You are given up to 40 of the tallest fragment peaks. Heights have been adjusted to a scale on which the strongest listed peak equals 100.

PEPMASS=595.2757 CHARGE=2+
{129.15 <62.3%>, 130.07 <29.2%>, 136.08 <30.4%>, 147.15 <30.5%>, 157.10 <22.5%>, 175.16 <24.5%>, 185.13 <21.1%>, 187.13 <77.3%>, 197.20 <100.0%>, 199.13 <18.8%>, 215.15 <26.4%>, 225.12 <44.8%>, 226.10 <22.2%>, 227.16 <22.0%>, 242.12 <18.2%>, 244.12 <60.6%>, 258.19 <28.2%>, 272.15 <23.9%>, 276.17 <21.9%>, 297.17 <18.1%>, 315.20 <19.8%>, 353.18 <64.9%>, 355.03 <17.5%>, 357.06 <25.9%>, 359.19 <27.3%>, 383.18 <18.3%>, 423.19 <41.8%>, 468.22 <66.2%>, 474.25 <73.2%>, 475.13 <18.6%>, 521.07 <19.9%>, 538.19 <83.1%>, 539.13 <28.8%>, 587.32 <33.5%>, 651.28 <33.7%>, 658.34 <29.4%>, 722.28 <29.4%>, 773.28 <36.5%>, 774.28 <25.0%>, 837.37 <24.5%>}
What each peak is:
| m/z | ion |
|---|---|
| 147.15 | y1 |
| 276.17 | y2 |
| 423.19 | y3 |
| 538.19 | y4 |
| 651.28 | y5 |
| 722.28 | y6 |
| 837.37 | y7 |
| 225.12 | b2 |
| 353.18 | b3 |
| 468.22 | b4 |
| 129.15 | y1-H2O |
| 258.19 | y2-H2O |
| 197.20 | a2 |
| 539.13 | y4 isotope |
Candidates, best first:
1) (-nh3)-QIQDAIDM(ox)EK | 99%
Elemental formula: C49H80N12O20S
Theoretical neutral mass: 1188.5333 Da
Precursor mass error: +3.0 ppm
Explained intensity: 46%
Bonds covered: 8 of 9
Species: Mus musculus
Precursor neutral mass: 1188.537 Da
Order not fixed by the main ion series: Q1-I2

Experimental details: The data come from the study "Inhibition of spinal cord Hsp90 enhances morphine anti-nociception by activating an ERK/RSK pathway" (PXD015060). The biological source of the sample is Mus musculus. Sample details: material: spinal cord lysate; extract: SDS-PAGE gel slice, in-gel trypsin digest. MS instrument: Orbitrap Fusion Lumos. The fragment scans are low resolution (about ±0.5 m/z).